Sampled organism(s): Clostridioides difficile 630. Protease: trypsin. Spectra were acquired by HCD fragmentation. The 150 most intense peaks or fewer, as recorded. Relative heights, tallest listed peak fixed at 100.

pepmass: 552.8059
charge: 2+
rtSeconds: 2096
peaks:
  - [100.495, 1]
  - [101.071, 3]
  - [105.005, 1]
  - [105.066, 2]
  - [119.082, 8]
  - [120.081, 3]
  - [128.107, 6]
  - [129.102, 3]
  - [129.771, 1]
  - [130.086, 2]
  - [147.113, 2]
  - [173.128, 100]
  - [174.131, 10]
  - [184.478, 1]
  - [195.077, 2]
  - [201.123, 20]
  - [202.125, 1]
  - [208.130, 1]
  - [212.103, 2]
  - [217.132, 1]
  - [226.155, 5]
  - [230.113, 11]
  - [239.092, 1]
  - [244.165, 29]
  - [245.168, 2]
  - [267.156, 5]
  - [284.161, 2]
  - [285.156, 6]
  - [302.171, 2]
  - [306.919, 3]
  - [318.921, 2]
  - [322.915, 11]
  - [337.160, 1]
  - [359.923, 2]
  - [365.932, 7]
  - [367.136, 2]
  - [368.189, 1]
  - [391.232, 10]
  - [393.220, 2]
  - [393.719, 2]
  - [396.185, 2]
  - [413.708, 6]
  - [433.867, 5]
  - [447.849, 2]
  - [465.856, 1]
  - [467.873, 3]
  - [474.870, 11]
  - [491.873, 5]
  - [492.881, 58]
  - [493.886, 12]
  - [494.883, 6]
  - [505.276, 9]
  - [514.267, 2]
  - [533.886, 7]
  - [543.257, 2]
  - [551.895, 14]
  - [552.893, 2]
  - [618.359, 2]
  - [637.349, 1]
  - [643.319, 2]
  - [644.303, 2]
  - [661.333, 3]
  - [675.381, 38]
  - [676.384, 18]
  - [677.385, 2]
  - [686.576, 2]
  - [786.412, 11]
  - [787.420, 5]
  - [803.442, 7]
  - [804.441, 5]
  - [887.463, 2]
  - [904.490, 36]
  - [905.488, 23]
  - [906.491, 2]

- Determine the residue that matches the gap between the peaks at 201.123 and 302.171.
  For a gap of 101.048, the match is threonine (T), with residue mass 101.048.

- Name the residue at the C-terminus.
  K, lysine.

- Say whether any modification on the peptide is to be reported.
  No, none.

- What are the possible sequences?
  #1 SITQGLNFPK	very high

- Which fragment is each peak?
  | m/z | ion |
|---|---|
| 173.128 | a2 |
| 675.381 | y6 |
| 904.490 | y8 |
| 244.165 | y2 |
| 905.488 | y8 iso1 |
| 201.123 | b2 |
| 676.384 | y6 iso1 |
| 230.113 | int(TQ) |
| 786.412 | y7-NH3 |
| 174.131 | a2 iso1 |
| 391.232 | y3 |
| 505.276 | y4 |
| 803.442 | y7 |
| 285.156 | int(GLN) |
| 804.441 | y7 iso1 |
| 226.155 | y2-H2O |
| 787.420 | y7-NH3 iso1 |
| 129.102 | y1-H2O |
| 101.071 | imm(Q) |
| 120.081 | imm(F) |
| 147.113 | y1 |
| 284.161 | b3-H2O |
| 130.086 | y1-NH3 |
| 212.103 | int(TQ-H2O) |
| 245.168 | y2 iso1 |
| 906.491 | y8 iso2 |
| 618.359 | y5 |
| 677.385 | y6 iso2 |
| 887.463 | y8-NH3 |
| 302.171 | b3 |
| 202.125 | b2 iso1 |